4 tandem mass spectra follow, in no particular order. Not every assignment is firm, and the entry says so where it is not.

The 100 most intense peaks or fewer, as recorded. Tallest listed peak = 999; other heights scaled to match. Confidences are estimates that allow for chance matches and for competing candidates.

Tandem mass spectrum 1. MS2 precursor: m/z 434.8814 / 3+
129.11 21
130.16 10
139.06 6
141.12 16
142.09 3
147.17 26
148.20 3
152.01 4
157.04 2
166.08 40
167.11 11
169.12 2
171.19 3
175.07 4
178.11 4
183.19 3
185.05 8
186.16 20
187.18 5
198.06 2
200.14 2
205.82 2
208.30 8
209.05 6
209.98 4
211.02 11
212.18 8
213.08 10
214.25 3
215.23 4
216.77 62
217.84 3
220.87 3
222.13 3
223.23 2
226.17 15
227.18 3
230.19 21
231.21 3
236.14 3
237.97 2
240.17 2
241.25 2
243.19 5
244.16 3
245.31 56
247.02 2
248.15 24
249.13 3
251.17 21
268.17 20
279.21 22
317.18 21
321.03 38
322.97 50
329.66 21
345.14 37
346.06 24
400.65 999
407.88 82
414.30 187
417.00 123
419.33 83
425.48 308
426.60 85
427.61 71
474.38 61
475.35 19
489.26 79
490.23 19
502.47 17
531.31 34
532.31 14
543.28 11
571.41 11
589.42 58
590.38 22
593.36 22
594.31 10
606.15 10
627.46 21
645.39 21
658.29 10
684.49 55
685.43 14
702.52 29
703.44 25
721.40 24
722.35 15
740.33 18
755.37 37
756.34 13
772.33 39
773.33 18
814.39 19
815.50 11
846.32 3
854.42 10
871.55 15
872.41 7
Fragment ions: 147.17 = y1; 248.15 = y2; 216.77 = y4^2+; 531.31 = y5; 645.39 = y6; 329.66 = b5^2+; 772.33 = b6; 129.11 = y1-H2O; 230.19 = y2-H2O; 317.18 = y3-H2O; 414.30 = y4-H2O; 532.31 = y5 isotope; 773.33 = b6 isotope
Possible identities:
  NKE[Carbamidomethyl]NDNVPSTK, 40%
  [Carbamidomethyl]-NKENDNVPSTK, 20%
  NKEND[Carbamidomethyl]NVPSTK, 15%
The fragments leave the site open.

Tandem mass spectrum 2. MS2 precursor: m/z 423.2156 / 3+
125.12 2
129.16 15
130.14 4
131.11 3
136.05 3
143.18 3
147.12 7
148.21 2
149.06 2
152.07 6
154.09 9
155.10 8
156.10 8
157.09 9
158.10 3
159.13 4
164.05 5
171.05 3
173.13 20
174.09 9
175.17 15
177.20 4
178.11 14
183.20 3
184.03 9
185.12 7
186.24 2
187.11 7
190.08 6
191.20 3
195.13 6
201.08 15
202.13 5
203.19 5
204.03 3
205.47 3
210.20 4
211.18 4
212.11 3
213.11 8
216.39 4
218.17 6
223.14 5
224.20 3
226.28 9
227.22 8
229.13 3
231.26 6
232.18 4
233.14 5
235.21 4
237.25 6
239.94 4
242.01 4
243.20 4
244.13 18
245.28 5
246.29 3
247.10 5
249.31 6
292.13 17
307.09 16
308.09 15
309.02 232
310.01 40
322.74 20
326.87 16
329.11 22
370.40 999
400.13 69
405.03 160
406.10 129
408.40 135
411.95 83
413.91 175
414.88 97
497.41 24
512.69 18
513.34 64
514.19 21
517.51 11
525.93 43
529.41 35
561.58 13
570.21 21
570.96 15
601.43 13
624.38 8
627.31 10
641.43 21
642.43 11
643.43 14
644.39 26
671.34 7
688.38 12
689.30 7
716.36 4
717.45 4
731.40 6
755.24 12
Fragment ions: 400.13 = y3; 641.43 = y5; 497.41 = y8^2+; 525.93 = y9^2+; 411.95 = b3; 642.43 = y5 isotope
Possible identities:
  [Carbamidomethyl]-C[Carbamidomethyl]GHTNQLRPK, 35%
  C[Carbamidomethyl]GH[Carbamidomethyl]TNQLRPK, 5%
The fragments leave the site open.

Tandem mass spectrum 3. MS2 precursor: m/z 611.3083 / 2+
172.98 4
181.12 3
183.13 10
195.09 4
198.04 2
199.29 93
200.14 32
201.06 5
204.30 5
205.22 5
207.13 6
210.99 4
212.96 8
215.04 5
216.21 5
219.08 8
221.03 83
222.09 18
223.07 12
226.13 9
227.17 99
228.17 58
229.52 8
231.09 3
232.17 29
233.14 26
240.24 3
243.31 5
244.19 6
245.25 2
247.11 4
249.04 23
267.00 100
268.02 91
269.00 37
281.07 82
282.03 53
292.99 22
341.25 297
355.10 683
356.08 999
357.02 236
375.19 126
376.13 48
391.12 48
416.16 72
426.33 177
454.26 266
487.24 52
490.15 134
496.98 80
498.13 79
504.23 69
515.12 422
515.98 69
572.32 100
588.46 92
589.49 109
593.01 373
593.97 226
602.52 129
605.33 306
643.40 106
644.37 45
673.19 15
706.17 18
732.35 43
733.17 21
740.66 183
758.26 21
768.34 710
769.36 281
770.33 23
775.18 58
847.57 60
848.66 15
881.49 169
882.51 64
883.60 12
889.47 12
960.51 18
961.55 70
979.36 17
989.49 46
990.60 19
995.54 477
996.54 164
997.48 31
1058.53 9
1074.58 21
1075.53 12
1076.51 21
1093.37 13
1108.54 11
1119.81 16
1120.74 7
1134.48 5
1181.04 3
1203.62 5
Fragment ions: 375.19 = y3; 490.15 = y4; 605.33 = y5; 768.34 = y6; 881.49 = y7; 995.54 = y8; 227.17 = b2; 341.25 = b3; 454.26 = b4; 732.35 = b6; 847.57 = b7; 961.55 = b8; 199.29 = a2; 426.33 = a4; 602.52 = prec-H2O^2+; 733.17 = b6 isotope; 769.36 = y6 isotope; 848.66 = b7 isotope; 882.51 = y7 isotope; 996.54 = y8 isotope
Possible identities:
  LLNLYN[Deamidated]DNNK, 99%

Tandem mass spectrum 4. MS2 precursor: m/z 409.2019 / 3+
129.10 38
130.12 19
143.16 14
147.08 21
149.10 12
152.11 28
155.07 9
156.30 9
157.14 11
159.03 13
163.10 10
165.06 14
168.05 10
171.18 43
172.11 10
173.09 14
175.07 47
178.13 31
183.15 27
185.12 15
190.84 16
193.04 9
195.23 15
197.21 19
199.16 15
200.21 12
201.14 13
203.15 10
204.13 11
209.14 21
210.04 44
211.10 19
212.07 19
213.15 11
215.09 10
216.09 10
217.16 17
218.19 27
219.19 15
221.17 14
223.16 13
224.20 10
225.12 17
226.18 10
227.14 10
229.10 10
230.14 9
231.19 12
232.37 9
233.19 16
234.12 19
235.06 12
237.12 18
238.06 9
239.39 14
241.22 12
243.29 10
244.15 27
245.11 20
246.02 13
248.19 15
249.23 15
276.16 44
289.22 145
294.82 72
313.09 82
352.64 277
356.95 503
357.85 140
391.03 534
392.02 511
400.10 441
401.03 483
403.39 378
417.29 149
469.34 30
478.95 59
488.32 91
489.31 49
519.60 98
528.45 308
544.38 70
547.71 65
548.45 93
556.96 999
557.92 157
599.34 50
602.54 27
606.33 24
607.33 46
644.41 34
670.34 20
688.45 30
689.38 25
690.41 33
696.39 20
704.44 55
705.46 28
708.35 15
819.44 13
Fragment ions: 175.07 = y1; 289.22 = y2; 417.29 = y3; 478.95 = y7^2+; 528.45 = y8^2+; 352.64 = y8^3+; 556.96 = y9^2+; 171.18 = b2; 469.34 = b8^2+; 519.60 = y8-H2O^2+ or y8-NH3^2+; 403.39 = prec-H2O^3+
Possible identities:
  LGVHED[Carbamidomethyl]TQNR, 55%
  LGVHE[Carbamidomethyl]DTQNR, 15%
The fragments leave the site open.

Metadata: The sample was obtained from Saccharomyces cerevisiae. Digest: trypsin. Analysis was carried out on Orbitrap Fusion. Fragment tolerance: 0.5 m/z.